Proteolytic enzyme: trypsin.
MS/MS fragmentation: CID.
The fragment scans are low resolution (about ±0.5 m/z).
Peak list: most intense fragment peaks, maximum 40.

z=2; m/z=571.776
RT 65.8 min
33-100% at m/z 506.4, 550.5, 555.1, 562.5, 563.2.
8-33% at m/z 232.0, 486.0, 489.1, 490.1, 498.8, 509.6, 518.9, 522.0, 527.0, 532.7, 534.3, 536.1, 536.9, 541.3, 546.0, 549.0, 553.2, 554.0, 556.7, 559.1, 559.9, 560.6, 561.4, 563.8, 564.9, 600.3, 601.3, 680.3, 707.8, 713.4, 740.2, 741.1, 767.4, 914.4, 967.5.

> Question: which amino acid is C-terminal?
Residue: arginine (R).

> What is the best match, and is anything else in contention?
MPFSWVYGR - 98%

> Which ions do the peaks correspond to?
* 232.0 = y2
* 506.4 = y8²⁺
* 562.5 = precursor-H2O²⁺
* 680.3 = y5
* 767.4 = y6
* 914.4 = y7

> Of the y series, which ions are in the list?
y2, y5, y6, y7 and y8.

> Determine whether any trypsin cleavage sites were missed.
No, none.